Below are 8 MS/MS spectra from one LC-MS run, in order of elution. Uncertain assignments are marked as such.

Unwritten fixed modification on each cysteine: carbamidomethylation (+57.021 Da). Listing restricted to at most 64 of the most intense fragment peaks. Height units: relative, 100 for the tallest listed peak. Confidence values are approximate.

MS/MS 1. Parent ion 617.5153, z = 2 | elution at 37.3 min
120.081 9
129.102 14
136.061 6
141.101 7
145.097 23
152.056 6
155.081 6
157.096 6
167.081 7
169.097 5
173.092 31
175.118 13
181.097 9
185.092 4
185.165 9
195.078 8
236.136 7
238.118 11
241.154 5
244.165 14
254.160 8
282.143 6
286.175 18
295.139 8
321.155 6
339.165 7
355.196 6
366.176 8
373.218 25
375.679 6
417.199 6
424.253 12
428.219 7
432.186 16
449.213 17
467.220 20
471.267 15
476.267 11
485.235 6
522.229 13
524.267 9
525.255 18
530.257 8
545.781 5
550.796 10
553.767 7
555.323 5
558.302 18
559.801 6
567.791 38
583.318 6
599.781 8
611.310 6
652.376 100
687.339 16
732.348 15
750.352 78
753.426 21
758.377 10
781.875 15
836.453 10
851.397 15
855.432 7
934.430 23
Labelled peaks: -
First choice: no peptide assigned

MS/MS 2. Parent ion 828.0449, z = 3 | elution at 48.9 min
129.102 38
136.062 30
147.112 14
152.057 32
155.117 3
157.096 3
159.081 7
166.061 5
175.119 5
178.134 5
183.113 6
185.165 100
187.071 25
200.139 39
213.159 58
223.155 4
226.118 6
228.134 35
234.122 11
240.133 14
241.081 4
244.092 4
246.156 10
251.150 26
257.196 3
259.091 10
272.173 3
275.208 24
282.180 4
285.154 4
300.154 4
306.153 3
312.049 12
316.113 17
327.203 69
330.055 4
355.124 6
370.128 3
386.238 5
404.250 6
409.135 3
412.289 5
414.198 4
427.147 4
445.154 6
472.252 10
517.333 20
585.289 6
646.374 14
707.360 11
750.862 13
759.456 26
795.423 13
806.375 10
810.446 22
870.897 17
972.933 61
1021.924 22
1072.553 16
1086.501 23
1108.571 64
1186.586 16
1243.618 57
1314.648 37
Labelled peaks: -
First choice: no reliable match

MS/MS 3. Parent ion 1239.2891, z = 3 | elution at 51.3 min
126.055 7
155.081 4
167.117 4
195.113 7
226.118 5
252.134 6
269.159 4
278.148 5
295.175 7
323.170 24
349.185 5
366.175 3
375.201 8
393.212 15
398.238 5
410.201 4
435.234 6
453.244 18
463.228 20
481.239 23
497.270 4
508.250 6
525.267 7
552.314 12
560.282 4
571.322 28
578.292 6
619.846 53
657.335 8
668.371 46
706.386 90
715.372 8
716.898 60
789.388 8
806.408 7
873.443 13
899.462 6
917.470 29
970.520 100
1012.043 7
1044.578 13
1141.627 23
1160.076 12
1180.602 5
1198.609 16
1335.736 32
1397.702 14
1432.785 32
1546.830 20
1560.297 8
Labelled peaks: -
First choice: not identified

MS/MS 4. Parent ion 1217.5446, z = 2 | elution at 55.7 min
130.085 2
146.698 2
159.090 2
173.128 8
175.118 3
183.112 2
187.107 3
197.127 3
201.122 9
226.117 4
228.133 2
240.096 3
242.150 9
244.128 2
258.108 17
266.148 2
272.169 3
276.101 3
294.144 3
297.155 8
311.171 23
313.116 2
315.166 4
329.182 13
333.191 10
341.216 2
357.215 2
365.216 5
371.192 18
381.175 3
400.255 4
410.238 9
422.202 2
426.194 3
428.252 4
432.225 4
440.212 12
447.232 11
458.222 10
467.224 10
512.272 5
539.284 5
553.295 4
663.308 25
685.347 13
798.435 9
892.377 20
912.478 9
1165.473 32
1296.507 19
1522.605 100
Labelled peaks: -
First choice: no confident match

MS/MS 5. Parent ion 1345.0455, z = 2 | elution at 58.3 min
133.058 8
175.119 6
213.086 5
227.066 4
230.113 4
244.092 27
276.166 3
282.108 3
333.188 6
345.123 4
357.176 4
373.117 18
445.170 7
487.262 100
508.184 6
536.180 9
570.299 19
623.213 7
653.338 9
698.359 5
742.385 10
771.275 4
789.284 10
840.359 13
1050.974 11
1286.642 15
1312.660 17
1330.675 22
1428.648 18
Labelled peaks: 175.119 y1 +R, 276.166 y2 +T, 333.188 y3 +G, 487.262 y5 +PG, 840.359 y8 +ATT(ph), 1428.648 y14, 244.092 b2 +DQ, 357.176 b3 +L, 570.299 y6-98, 742.385 y8-98, 1330.675 y14-98, 227.066 b2-17, 213.086 PD internal, 373.117 PDC internal, 536.180 PDCY internal, 623.213 PDCYS internal
First choice: DQLPDCYSTT(ph)PGGTLYATT(ph)PGGTR 30%; else DQLPDCYS(ph)TTPGGTLYATT(ph)PGGTR 30%; else DQLPDCY(ph)STTPGGTLYATT(ph)PGGTR 20%; else DQLPDCYST(ph)TPGGTLYATT(ph)PGGTR 5%
Same sequence; the site is what is uncertain.

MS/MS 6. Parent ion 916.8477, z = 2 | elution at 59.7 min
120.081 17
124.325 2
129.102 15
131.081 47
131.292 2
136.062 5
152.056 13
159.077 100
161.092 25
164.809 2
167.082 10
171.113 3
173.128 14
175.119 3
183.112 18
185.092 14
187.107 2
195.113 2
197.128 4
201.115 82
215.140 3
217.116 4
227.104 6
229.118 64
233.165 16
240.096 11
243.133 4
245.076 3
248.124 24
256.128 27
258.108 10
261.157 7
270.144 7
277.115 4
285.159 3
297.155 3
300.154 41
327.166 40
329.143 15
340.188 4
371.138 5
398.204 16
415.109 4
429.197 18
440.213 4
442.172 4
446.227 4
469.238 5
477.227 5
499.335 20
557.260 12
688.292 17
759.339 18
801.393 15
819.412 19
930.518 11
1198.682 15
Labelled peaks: -
First choice: no reliable match

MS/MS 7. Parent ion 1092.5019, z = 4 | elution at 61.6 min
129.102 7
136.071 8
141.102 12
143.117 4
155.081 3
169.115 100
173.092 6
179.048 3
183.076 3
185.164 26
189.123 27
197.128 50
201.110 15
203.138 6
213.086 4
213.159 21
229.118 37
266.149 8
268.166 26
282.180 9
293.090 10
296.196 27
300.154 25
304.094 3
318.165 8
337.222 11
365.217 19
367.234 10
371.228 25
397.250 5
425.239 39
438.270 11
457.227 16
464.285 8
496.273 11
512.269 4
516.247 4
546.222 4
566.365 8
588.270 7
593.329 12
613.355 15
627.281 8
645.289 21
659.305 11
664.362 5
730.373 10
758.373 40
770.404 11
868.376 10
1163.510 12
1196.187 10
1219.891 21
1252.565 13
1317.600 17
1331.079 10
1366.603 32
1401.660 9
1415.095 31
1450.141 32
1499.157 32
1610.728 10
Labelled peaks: -
First choice: no peptide assigned

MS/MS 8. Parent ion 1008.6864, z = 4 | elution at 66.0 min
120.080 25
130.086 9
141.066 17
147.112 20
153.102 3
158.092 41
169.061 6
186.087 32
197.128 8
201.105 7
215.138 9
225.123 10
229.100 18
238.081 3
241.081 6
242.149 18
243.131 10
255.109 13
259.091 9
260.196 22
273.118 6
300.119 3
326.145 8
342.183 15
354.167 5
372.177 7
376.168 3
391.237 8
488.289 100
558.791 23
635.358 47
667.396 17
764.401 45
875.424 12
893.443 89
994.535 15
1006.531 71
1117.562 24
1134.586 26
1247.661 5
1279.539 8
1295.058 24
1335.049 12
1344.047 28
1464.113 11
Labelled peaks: 147.112 y1 +K, 260.196 y2 +L, 391.237 y3 +M, 488.289 y4 +P, 635.358 y5 +F, 764.401 y6 +E, 893.443 y7 +E, 1006.531 y8 +L, 1134.586 y9 +Q, 1247.661 y10 +L, 186.087 b2 +NA, 273.118 b3 +S, 130.086 y1-17, 1117.562 y9-17, 558.791 y9-18^2+, 169.061 b2-17, 255.109 b3-18, 326.145 b4-18, 1344.047 b23-98^2+, 158.092 a2, 201.105 PM-28 internal, 229.100 PM internal, 241.081 EE-18 internal, 242.149 LQ internal, 259.091 EE internal, 342.183 PML internal, 354.167 ELE-18 internal, 372.177 ELE internal, 376.168 FPM internal, 120.080 F immonium
First choice: NASAS(ph)FQELEDKKELS(ph)EESEDEELQLEEFPMLK 25%; else NASASFQELEDKKELS(ph)EES(ph)EDEELQLEEFPMLK 25%; else NASAS(ph)FQELEDKKELSEES(ph)EDEELQLEEFPMLK 20%; else NAS(ph)ASFQELEDKKELS(ph)EESEDEELQLEEFPMLK 5%
Same sequence; the site is what is uncertain.

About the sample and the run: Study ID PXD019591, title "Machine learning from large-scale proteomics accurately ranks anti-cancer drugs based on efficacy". Source species: Homo sapiens. Experimental condition: material: cancer cell line. Proteins were digested with trypsin. Recorded on Q Exactive Plus.